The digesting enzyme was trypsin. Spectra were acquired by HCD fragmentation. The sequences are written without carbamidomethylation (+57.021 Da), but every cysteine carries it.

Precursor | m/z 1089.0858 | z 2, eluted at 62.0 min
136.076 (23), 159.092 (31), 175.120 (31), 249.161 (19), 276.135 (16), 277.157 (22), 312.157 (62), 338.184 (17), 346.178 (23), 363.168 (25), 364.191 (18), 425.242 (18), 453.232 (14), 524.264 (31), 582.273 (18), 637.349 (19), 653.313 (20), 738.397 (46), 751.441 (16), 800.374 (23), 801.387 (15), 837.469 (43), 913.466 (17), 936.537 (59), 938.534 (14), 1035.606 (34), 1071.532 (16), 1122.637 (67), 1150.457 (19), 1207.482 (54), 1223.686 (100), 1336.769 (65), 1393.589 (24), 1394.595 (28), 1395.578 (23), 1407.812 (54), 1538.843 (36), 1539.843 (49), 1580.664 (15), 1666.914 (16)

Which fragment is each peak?
1223.686	y10
1122.637	y9
1336.769	y11
936.537	y7
1407.812	y12
1539.843	y13 M+1
738.397	y5
837.469	y6
1538.843	y13
1035.606	y8
524.264	y3
175.120	y1
159.092	imm W
363.168	internal-SFQ
136.076	imm Y
346.178	b3-18
277.157	b2
249.161	a2
637.349	y4
364.191	b3
338.184	y2
276.135	internal-FQ
1666.914	y14

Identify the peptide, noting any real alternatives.
- IYSFQMALTSVVVTLWYR: 99%

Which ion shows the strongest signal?
What appears at m/z 1223.686 is y10, namely the last 10 residues (TSVVVTLWYR), charge 1+.

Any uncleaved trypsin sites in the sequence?
Zero missed sites.

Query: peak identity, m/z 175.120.
m/z 175.120 corresponds to y1, i.e. the last residue (R), charge 1+.